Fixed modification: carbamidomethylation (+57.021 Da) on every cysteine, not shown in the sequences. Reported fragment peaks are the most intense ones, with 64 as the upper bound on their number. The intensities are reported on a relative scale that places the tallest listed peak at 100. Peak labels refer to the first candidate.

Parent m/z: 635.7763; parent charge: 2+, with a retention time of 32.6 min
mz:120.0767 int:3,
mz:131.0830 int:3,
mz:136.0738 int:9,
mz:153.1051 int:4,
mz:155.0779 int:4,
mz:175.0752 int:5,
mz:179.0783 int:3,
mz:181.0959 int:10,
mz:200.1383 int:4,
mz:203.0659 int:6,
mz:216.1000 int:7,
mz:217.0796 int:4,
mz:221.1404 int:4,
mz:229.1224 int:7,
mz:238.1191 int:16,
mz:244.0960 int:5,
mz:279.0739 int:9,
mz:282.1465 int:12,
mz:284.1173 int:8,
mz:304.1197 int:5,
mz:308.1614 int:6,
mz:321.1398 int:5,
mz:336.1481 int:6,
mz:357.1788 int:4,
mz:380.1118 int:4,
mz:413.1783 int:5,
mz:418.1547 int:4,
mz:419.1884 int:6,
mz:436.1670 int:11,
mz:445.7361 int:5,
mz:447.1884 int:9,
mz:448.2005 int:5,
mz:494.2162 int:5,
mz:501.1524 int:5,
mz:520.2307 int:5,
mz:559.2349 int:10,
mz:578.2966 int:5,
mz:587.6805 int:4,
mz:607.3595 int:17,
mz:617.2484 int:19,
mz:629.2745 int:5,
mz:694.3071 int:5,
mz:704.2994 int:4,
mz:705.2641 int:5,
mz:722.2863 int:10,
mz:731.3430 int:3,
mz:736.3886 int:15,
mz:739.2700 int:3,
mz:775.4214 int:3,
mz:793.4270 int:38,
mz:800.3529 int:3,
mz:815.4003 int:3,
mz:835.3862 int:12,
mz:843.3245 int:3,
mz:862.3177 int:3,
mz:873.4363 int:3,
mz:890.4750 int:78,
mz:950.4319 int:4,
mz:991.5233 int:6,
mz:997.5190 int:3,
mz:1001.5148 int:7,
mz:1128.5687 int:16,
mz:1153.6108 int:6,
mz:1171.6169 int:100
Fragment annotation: [(835.3862, "b7"), (436.1670, "y4"), (559.2349, "b5"), (136.0738, "Imm-Y"), (216.1000, "y2-H2O"), (203.0659, "b2"), (694.3071, "y6-H2O"), (321.1398, "y3"), (418.1547, "y4-H2O"), (217.0796, "y2-NH3")]
Proposed peptide: SDLDQYIDSQS (very high)
Error: +1.5 ppm; Backbone bonds with an ion: 4 of 10; Observed mass: 1269.538 Da

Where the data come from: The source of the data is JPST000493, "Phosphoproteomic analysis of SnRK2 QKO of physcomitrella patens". The sample: organism: Physcomitrella patens. Proteins were digested with trypsin. For these measurements the instrument was TripleTOF 5600.